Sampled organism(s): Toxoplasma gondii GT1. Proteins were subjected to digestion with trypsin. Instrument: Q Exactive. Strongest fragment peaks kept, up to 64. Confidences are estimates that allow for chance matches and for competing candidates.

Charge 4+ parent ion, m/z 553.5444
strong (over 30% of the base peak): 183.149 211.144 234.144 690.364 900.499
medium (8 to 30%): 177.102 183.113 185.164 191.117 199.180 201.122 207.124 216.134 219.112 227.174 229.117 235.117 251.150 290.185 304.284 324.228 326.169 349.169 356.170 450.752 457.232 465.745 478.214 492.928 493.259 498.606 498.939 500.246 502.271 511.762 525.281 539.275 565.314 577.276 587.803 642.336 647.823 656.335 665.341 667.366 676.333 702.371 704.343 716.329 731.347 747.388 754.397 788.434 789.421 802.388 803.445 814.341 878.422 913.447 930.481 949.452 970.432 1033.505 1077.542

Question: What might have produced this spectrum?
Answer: KAFAFHLDFPHPIIVEDSK, confident

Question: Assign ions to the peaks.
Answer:
m/z 183.11: b(2)-NH3
m/z 183.15: int PI-CO
m/z 191.12: int AF-CO
m/z 199.18: int II-CO
m/z 201.12: int LD-CO
m/z 207.12: int PH-CO
m/z 211.14: int PI
m/z 216.13: y(2)-H2O
m/z 219.11: int AF
m/z 227.17: int II
m/z 229.12: int LD
m/z 234.14: y(2)
m/z 235.12: int PH
m/z 251.15: int HL
m/z 324.23: int PII
m/z 349.17: y(3)
m/z 356.17: int AFH
m/z 450.75: y(8)^2+
m/z 457.23: b(8)-NH3^2+
m/z 465.75: b(8)^2+
m/z 478.21: y(4)
m/z 539.28: b(9)^2+
m/z 565.31: b(5)
m/z 577.28: y(5)
m/z 587.80: b(10)^2+
m/z 647.82: b(11)-NH3^2+
m/z 656.34: b(11)^2+
m/z 667.37: int PIIVED
m/z 690.36: y(6)
m/z 702.37: b(6)
m/z 803.45: y(7)
m/z 900.50: y(8)
m/z 913.45: b(8)-NH3
m/z 930.48: b(8)
m/z 1033.51: y(18)-NH3^2+
m/z 1077.54: b(9)

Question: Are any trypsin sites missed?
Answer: Missed after K1; count 1.

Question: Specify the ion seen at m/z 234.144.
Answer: m/z 234.144 is assigned as y(2), that is, the last 2 residues (SK), charge 1+.